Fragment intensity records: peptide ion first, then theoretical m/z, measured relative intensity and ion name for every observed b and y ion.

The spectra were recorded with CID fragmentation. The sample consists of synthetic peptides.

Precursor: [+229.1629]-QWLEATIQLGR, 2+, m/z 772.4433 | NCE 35
232.140;18 y2
345.224;55 y3
358.229;655 b1
444.251;127 y8++
473.283;146 y4
500.793;55 y9++
544.308;491 b2
586.367;164 y5
657.392;527 b3
687.415;236 y6
786.435;527 b4
857.472;273 b5
887.495;545 y8
958.520;345 b6
1000.579;600 y9
1071.604;200 b7
1186.658;1000 y10
1199.662;255 b8
1312.746;73 b9
1369.768;218 b10

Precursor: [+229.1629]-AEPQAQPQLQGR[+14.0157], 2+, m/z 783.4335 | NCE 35
301.207;150 b1
374.215;20 y3
430.250;600 b2
487.299;30 y4
527.303;20 b3
568.812;20 y10++
615.357;10 y5
655.361;130 b4
712.410;420 y6
726.398;150 b5
840.469;80 y7
854.457;550 b6
911.506;120 y8
1039.564;20 y9
1079.568;60 b8
1136.617;1000 y10
1192.652;60 b9
1265.660;110 y11
1320.711;30 b10
1377.732;40 b11

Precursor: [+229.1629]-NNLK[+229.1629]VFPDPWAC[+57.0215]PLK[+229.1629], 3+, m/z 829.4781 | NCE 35
376.276;40 y1
464.803;50 b4++
514.337;80 b5++
550.810;20 y7++
586.413;100 y3
587.871;170 b6++
656.850;10 y9++
693.911;1000 b8++
730.384;10 y10++
742.437;10 b9++
746.443;70 y4
817.480;30 y5
835.477;10 b10++
870.995;60 b11++
928.598;10 b4
951.011;50 b12++
1027.666;20 b5
1056.079;10 b14++
1100.612;470 y7
1174.735;30 b6
1312.692;40 y9
1386.815;30 b8

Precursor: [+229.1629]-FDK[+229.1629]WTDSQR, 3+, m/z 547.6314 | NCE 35
175.119;40 y1
377.239;30 b1
390.210;550 y3
425.265;70 b3++
492.266;170 b2
505.237;20 y4
518.305;100 b4++
568.829;50 b5++
575.314;250 y7++
606.284;10 y5
626.342;1000 b6++
632.828;50 y8++
669.858;80 b7++
733.888;210 b8++
792.363;20 y6

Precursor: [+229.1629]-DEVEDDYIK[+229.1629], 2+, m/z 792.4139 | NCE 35
345.197;200 b1
376.276;320 y1
474.240;260 b2
489.360;100 y2
573.308;150 b3
652.423;1000 y3
702.351;210 b4
767.450;580 y4
817.378;650 b5
882.477;200 y5
932.405;970 b6
1011.520;180 y6
1095.468;200 b7
1110.588;150 y7
1208.552;170 b8
1239.631;120 y8

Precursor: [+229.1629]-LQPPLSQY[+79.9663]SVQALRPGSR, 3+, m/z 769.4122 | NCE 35
286.667;120 y5++
343.254;330 b1
378.727;200 y7++
416.225;570 y4
442.757;210 y8++
471.313;750 b2
492.291;80 y9++
535.807;140 y10++
568.366;30 b3
572.326;70 y5
657.322;30 y11++
665.418;10 b4
685.410;30 y6
721.351;30 y12++
756.448;60 y7
778.502;150 b5
821.409;60 y14++
865.534;90 b6
869.935;440 y15++
884.506;30 y8
918.462;880 y16++
946.006;1000 b14++
983.574;20 y9
993.593;70 b7
994.532;30 b15++
1023.043;60 b16++
1066.559;100 b17++
1070.607;20 y10
1236.623;50 b8
1313.636;20 y11
1323.655;30 b9
1422.723;60 b10
1528.727;10 y13
1550.782;40 b11
1621.819;30 b12
1734.903;30 b13

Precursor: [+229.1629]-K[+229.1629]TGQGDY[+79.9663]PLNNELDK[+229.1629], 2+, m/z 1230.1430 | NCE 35
376.276;220 y1
491.303;40 y2
586.330;20 y8++
587.428;170 b1
604.387;60 y3
688.476;60 b2
733.429;50 y4
745.497;50 b3
749.889;10 b9++
806.910;10 b10++
847.472;100 y5
863.932;20 b11++
873.556;160 b4
886.409;10 y13++
928.453;30 b12++
930.577;50 b5
936.933;10 y14++
961.515;100 y6
984.995;20 b13++
1042.509;170 b14++
1045.604;1000 b6
1074.599;60 y7
1171.652;780 y8
1288.634;150 b7
1414.682;490 y9
1498.771;40 b9
1529.709;30 y10
1586.730;80 y11
1612.814;50 b10
1726.857;30 b11
1771.810;40 y13
1855.899;80 b12
1872.858;60 y14
1968.983;40 b13

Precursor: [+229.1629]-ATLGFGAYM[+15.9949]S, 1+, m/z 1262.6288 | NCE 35
402.255;80 b2
416.149;10 y3
487.186;40 y4
515.339;210 b3
544.207;10 y5
572.361;230 b4
691.276;180 y6
719.429;360 b5
748.297;50 y7
776.450;340 b6
847.488;750 b7
861.381;40 y8
962.429;60 y9
1010.551;1000 b8
1157.586;410 b9